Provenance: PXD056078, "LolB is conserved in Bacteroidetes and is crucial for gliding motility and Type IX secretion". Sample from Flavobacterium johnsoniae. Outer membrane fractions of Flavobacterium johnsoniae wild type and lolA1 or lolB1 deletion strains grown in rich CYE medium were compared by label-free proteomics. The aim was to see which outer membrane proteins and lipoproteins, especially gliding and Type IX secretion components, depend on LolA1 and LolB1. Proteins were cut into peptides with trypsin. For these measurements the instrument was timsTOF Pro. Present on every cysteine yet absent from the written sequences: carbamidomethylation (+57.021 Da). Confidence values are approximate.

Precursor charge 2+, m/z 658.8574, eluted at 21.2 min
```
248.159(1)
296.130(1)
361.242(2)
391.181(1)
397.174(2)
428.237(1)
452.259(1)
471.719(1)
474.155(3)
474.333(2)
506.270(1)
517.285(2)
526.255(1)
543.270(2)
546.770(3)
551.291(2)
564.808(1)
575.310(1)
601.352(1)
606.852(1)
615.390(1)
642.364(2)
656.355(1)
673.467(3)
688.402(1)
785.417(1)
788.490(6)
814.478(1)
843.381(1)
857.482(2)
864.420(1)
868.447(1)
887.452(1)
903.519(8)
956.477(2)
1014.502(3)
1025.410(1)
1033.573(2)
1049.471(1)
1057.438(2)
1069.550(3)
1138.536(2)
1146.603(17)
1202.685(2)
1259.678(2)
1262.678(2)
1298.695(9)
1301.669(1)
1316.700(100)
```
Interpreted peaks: {"y2": 248.159, "y3": 361.242, "y4": 474.333, "y6": 673.467, "y7": 788.490, "y8": 903.519, "y8²⁺": 452.259, "y10": 1146.603, "y11": 1259.678, "b8": 843.381, "b9": 956.477, "b10": 1069.550, "y10-H2O²⁺": 564.808, "b4-NH3": 397.174, "parent": 1316.700}
Top hit: GLNEN(deam)DKALITK - 0.99
Calculated mass: 1315.6983 Da
Precursor mass error: +1.4 ppm
Explained intensity: 71%
Bonds covered: 8 of 11
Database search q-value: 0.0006
Protein's organism: Flavobacterium johnsoniae